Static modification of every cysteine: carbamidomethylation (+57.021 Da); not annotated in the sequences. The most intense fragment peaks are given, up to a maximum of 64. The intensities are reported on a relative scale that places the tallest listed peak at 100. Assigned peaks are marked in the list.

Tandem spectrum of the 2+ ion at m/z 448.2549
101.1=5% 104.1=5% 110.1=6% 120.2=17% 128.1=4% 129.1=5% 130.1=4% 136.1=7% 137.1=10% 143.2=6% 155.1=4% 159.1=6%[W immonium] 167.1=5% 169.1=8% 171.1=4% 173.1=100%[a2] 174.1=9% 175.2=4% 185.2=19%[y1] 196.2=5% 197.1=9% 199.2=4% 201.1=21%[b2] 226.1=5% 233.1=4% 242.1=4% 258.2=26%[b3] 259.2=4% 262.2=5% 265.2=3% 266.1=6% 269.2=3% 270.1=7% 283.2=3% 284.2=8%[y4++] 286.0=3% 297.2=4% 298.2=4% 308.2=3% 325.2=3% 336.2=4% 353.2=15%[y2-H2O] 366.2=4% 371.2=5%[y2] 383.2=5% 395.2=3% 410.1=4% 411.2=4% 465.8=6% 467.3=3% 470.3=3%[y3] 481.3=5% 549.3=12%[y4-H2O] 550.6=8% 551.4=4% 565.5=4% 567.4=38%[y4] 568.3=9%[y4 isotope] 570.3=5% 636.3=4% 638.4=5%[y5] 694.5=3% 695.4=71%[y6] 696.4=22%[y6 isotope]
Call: SLGAPVWR[Label:13C(6)15N(4)] - near certain, 99%
Theoretical neutral mass: 894.4951 Da
Intensity explained: 59%
From protein: Rab11 family-interacting protein 1 (RAB11FIP1, Q6WKZ4)
Position in protein: 60-67

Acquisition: This sample is of Homo sapiens origin. For these measurements the instrument was Orbitrap Fusion. Fragments were measured at unit resolution, so match them within 0.5 m/z.